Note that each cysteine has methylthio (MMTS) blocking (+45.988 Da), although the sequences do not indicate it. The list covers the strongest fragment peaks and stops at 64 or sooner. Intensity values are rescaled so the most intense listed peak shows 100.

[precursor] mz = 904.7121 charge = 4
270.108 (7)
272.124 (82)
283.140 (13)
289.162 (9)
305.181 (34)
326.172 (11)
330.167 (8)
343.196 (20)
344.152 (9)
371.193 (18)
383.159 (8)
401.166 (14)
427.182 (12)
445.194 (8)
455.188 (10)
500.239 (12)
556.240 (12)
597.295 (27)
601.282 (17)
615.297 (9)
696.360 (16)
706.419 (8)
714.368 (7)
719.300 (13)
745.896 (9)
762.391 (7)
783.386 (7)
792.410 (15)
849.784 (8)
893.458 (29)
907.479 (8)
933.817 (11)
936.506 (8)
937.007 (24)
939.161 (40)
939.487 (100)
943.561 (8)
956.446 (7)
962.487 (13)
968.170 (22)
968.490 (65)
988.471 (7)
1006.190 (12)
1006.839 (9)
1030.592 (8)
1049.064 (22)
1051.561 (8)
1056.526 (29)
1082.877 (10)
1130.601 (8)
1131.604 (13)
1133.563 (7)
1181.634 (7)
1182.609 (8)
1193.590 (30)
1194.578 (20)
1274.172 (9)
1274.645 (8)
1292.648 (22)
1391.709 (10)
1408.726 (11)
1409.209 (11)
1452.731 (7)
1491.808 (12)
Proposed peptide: GVDVETLSPGDGQTYPKPGQVVVVHYTGTLTDGTK (confident)
Modifications: none; Molecular formula: C159H251N41O55; Error: +2.5 ppm; Matched intensity: 62%; Cleavages seen: 17 of 34; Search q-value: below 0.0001; Observed mass: 3614.819 Da
Explained peaks:
270.108 internal PGD
272.124 b3
283.140 internal PGQ
305.181 y3
330.167 internal VET
343.196 a4
371.193 b4
445.194 internal DVET
455.188 internal PGDGQ
500.239 b5
556.240 internal PGDGQT
597.295 y11^2
601.282 b6
696.360 y13^2
714.368 b7
745.896 y14^2
783.386 b8-H2O
792.410 y8
893.458 y9
936.506 y18^2
939.161 y27^3
939.487 y27^3 iso1
968.170 y28^3
1049.064 y20^2
1056.526 y10
1130.601 y21^2
1193.590 y11
1274.645 y12-H2O
1292.648 y12
1391.709 y13

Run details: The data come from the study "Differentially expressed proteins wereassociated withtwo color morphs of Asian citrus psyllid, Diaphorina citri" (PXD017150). This one is from Diaphorina citri. Digestion of the proteins employed trypsin. Instrument | Q Exactive.